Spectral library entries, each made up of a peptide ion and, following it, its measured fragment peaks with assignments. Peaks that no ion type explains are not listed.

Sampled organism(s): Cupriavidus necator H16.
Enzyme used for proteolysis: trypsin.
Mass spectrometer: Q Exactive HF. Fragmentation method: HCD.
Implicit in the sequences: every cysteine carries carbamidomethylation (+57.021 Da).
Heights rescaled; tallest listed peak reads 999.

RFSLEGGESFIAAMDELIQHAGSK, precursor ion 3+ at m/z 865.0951
291.166; 135 y(3)
362.203; 149 y(4)
473.224; 208 b(9)-H2O++
482.229; 113 b(9)++
499.262; 274 y(5)
546.759; 271 b(10)-H2O++
555.764; 125 b(10)++
612.306; 227 b(11)++
627.320; 264 y(6)
633.335; 115 b(5)
647.825; 210 b(12)++
650.322; 126 y(12)++
683.344; 118 b(13)++
685.840; 126 y(13)++
740.405; 332 y(7)
853.489; 209 y(8)
876.421; 198 b(8)
945.442; 293 b(9)-H2O
963.446; 372 b(9)
982.531; 193 y(9)
1082.524; 126 a(10)
1097.559; 514 y(10)
1110.521; 999 b(10)
1223.605; 286 b(11)
1228.598; 445 y(11)
1294.642; 300 b(12)
1299.635; 413 y(12)
1365.679; 258 b(13)
1370.674; 495 y(13)
Confidence in the match: 0.99

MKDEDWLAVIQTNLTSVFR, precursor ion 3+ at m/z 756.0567
159.092; 159 imm W
175.119; 131 y(1)
185.165; 71 int VI-CO
213.160; 52 int VI
216.098; 75 int TN
242.150; 183 int IQ
284.197; 52 int LAV
322.187; 127 y(2)
421.255; 70 y(3)
459.705; 52 b(7)++
495.223; 105 b(8)++
508.288; 307 y(4)
524.283; 131 y(9)-H2O++
546.183; 57 int DEDW
581.320; 54 y(10)-NH3++
609.335; 704 y(5)
619.238; 88 b(5)
722.419; 316 y(6)
805.318; 154 b(6)
836.462; 564 y(7)
918.403; 212 b(7)
920.489; 95 y(8)-NH3
937.510; 999 y(8)
971.427; 53 b(8)-H2O
989.439; 667 b(8)
1047.559; 151 y(9)-H2O
1048.546; 322 y(9)-NH3
1060.508; 69 a(9)
1065.568; 761 y(9)
1088.508; 715 b(9)
1160.645; 75 y(10)-H2O
1161.633; 101 y(10)-NH3
1178.653; 294 y(10)
1201.593; 147 b(10)
1277.721; 57 y(11)
Confidence in the match: 0.99

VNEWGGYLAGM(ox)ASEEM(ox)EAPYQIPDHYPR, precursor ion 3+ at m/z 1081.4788
244.093; 147 int NE
272.172; 195 y(2)
326.135; 109 b(3)-NH3
343.161; 530 b(3)
389.182; 98 int PYQ
430.172; 79 int NEW
435.235; 130 y(3)
501.245; 71 a(4)
529.241; 79 b(4)
572.294; 249 y(4)
586.261; 72 b(5)
643.324; 154 y(10)++
784.374; 999 y(6)
789.318; 72 b(7)-NH3
806.346; 81 b(7)
897.458; 169 y(7)
1094.987; 142 y(19)-CH4SO++
1098.476; 55 y(18)++
1126.983; 239 y(19)++
1130.503; 172 y(20)-CH4SO++
1162.502; 245 y(20)++
1187.046; 106 y(21)-CH4SO++
1219.044; 173 y(21)++
1268.595; 59 y(10)-NH3
1285.634; 716 y(10)
1297.090; 81 y(23)-CH4SO++
1300.577; 58 y(22)++
1325.599; 245 y(24)-CH4SO++
1329.088; 112 y(23)++
1356.675; 164 y(11)
1357.591; 302 y(24)++
1418.641; 110 y(25)-CH4SO++
1450.638; 128 y(25)++
1485.716; 59 y(12)
Confidence in the match: 0.99

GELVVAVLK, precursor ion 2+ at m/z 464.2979
72.082; 558 imm V
84.045; 61 imm E-H2O
84.081; 61 imm K-NH3
86.097; 999 imm L/I
102.055; 79 imm E
129.102; 110 y(1)-H2O
130.086; 49 y(1)-NH3
143.118; 37 int VA-CO
147.113; 116 y(1)
159.077; 454 a(2)
171.113; 52 int VA
185.165; 164 int LV-CO
187.072; 477 b(2)
213.160; 93 int LV
260.197; 141 y(2)
270.181; 135 int VVA
272.161; 37 a(3)
300.156; 171 b(3)
359.265; 64 y(3)
369.250; 50 int VVAV
383.266; 127 int LVVA
430.302; 124 y(4)
529.371; 351 y(5)
628.440; 214 y(6)
741.524; 102 y(7)
Confidence in the match: 0.99

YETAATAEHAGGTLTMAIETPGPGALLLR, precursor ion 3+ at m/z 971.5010
243.134; 31 int IE
265.118; 41 a(2)
288.203; 24 y(2)
293.113; 66 b(2)
304.132; 28 int TMA
370.245; 48 y(7)++
394.161; 31 b(3)
447.282; 142 y(9)++
497.806; 52 y(10)++
728.839; 120 b(15)-H2O++
737.844; 64 b(15)++
739.483; 77 y(7)
794.359; 59 b(16)-H2O++
796.504; 109 y(8)
803.364; 29 b(16)++
829.878; 64 b(17)-H2O++
838.883; 60 b(17)++
893.557; 999 y(9)
994.605; 296 y(10)
1045.455; 35 b(10)
1105.638; 61 y(11)-H2O
1123.649; 314 y(11)
1236.733; 133 y(12)
1260.542; 34 b(13)
1307.769; 71 y(13)
1355.624; 28 b(14)-H2O
1373.635; 49 b(14)
1456.672; 50 b(15)-H2O
1474.678; 42 b(15)
1605.725; 33 b(16)
1676.760; 93 b(17)
1789.853; 32 b(18)
Confidence in the match: 0.99